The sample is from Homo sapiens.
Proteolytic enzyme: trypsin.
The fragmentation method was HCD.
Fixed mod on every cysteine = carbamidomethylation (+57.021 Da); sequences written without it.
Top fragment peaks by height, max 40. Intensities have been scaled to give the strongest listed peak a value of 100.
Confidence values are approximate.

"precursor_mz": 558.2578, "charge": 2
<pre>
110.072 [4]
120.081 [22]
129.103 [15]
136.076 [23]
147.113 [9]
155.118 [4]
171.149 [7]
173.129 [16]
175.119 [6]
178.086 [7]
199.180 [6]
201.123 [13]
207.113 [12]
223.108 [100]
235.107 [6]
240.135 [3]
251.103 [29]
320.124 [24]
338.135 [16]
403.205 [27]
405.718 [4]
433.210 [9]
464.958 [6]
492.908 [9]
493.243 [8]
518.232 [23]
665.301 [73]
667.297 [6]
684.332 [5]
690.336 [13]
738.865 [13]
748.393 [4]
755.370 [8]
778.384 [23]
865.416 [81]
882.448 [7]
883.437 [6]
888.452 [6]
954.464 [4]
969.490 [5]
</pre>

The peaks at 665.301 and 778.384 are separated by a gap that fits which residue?
Delta = 113.083; match: leucine or isoleucine (L/I) (residue mass 113.084).

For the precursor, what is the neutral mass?
1114.501 Da, found by subtracting 1.00728 from the m/z and multiplying the difference by 2.

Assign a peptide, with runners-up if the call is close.
SYSIFDNNR [0.99]

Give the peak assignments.
223.11: a2; 865.42: y7; 665.30: y5; 251.10: b2; 403.21: y3; 320.12: b3-H2O; 136.08: Y immonium; 778.38: y6; 518.23: y4; 120.08: F immonium; 338.14: b3; 173.13: internal-SI-CO; 201.12: internal-SI; 433.21: y7²⁺; 175.12: y1

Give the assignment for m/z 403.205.
That's y3 at m/z 403.205, in other words the last 3 residues (NNR), charge 1+.